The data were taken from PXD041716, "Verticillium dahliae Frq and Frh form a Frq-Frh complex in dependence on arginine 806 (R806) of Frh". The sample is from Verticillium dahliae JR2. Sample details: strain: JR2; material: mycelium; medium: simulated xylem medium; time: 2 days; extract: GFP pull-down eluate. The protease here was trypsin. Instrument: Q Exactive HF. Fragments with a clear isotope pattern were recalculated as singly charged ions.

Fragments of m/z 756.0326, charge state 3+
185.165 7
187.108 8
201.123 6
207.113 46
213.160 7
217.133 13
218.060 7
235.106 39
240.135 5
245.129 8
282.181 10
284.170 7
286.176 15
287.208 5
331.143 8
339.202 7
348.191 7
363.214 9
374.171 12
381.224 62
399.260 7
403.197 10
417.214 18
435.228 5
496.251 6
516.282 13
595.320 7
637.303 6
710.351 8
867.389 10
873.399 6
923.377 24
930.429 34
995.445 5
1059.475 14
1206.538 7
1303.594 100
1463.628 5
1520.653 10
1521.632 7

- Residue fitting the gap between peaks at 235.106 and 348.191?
  With a residue mass of 113.084, leucine or isoleucine (L/I) matches the gap of 113.085.

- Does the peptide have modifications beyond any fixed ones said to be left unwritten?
  Yes. On the peptide: carbamidomethylation on C9.

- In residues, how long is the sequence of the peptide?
  It contains 20 residues.

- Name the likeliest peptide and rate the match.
  AYISVVLGC[Carbamidomethyl]PFEGYDVDPHK (0.99)

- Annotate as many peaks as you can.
    185.165 int VL-CO
  187.108 int SV
  201.123 int IS
  207.113 a2
  213.160 int VL
  217.133 int PF-CO
  218.060 int GC[Carbamidomethyl]
  235.106 b2
  245.129 int PF
  284.170 y2
  286.176 int SVV
  331.143 int LGC[Carbamidomethyl]
  348.191 b3
  363.214 y3-H2O
  374.171 int PFE
  381.224 y3
  399.260 int ISVV
  417.214 b4-H2O
  435.228 b4
  496.251 y4
  516.282 b5-H2O
  595.320 y5
  710.351 y6
  873.399 y7
  930.429 y8
  1059.475 y9
  1206.538 y10
  1303.594 y11
  1463.628 y12
  1520.653 y13

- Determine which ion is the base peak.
  m/z: 1303.594 | Ion: y11 | Description: the last 11 residues (PFEGYDVDPHK), charge 1+

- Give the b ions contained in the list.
  b2, b3 and b4.